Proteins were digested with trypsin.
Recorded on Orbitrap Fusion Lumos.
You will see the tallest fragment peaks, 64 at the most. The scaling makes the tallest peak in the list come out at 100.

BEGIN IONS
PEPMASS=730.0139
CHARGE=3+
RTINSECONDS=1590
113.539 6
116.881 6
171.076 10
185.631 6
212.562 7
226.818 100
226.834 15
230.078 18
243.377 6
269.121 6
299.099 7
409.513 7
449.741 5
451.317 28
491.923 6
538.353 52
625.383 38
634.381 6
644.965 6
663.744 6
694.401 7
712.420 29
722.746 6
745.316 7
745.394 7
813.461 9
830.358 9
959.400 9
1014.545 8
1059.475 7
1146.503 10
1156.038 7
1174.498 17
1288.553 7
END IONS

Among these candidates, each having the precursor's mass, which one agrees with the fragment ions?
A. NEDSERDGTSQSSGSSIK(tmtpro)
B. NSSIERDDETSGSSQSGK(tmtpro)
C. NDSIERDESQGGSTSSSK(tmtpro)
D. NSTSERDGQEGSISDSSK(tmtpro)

Option: C; peptide: NDSIERDESQGGSTSSSK(tmtpro). Matched b and y ions by option: 1 for A, 1 for B, 11 for C and 3 for D.

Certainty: 0.99
Peaks accounted for:
230.078: b_2
299.099: b_3-H2O
451.317: y_1
538.353: y_2
625.383: y_3
694.401: y_4-H2O
712.420: y_4
813.461: y_5
830.358: b_7
959.400: b_8
1014.545: y_8
1146.503: a_10
1174.498: b_10
1288.553: b_12